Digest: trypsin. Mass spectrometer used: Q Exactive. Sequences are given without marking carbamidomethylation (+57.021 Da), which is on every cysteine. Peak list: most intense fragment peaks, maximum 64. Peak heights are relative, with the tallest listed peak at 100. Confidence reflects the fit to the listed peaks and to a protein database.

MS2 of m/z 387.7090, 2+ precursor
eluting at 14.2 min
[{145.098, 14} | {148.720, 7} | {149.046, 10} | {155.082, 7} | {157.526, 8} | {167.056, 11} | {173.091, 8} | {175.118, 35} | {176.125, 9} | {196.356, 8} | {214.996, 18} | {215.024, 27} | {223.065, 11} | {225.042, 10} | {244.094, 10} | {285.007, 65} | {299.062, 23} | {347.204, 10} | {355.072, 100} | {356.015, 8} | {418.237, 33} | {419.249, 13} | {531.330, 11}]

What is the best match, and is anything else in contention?
GDALATAR 0.95

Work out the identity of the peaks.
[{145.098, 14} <unassigned> | {148.720, 7} <unassigned> | {149.046, 10} <unassigned> | {155.082, 7} <unassigned> | {157.526, 8} <unassigned> | {167.056, 11} <unassigned> | {173.091, 8} <unassigned> | {175.118, 35} <y1> | {176.125, 9} <unassigned> | {196.356, 8} <unassigned> | {214.996, 18} <unassigned> | {215.024, 27} <unassigned> | {223.065, 11} <unassigned> | {225.042, 10} <unassigned> | {244.094, 10} <b3> | {285.007, 65} <unassigned> | {299.062, 23} <unassigned> | {347.204, 10} <y3> | {355.072, 100} <unassigned> | {356.015, 8} <unassigned> | {418.237, 33} <y4> | {419.249, 13} <unassigned> | {531.330, 11} <y5>]

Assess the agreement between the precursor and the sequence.
The expected m/z is 387.7089, making the error +0.4 ppm.

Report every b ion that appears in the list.
b3.